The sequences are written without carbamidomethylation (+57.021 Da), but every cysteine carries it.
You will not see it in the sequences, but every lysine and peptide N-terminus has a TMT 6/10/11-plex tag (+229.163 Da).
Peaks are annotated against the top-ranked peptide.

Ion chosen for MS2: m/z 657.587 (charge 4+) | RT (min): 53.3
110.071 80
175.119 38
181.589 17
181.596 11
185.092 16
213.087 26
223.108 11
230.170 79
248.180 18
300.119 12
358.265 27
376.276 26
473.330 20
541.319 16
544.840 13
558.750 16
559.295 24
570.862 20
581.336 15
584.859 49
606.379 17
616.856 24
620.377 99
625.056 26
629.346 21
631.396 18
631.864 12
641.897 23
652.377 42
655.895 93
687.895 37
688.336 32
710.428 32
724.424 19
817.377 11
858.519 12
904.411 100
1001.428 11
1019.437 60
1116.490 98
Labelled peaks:
175.12 → y1
559.30 → y4
688.34 → y5
817.38 → y6
904.41 → y7
1019.44 → y8
1116.49 → y9
558.75 → y9++
581.34 → b7++
616.86 → b8++
652.38 → b9++
687.90 → b10++
1001.43 → y8-H2O
541.32 → b3-CH4SO
185.09 → int. PD-CO
213.09 → int. PD
300.12 → int. PDS
110.07 → immonium H
230.17 → cleaved tag
Possible peptides:
- M(+15.99)VEAAKGAAAHPDSEEQQQR	near certain, 99%
Modified residues: oxidation on M1
Molecular formula: C103[13C]8H181N31[15N]2O38S
Cleavages seen: 11 of 19

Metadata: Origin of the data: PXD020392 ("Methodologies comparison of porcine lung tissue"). Derived from Sus scrofa domesticus. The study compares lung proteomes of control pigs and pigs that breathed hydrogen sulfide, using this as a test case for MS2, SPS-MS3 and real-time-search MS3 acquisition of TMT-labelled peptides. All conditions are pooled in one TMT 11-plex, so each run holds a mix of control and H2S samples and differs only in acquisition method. Recorded for this sample: material: lung tissue; tmt mix: control and hydrogen sulfide inhalation lung samples; fraction: fraction 4. Proteolytic enzyme: trypsin. Setup: Orbitrap Fusion Lumos, HCD.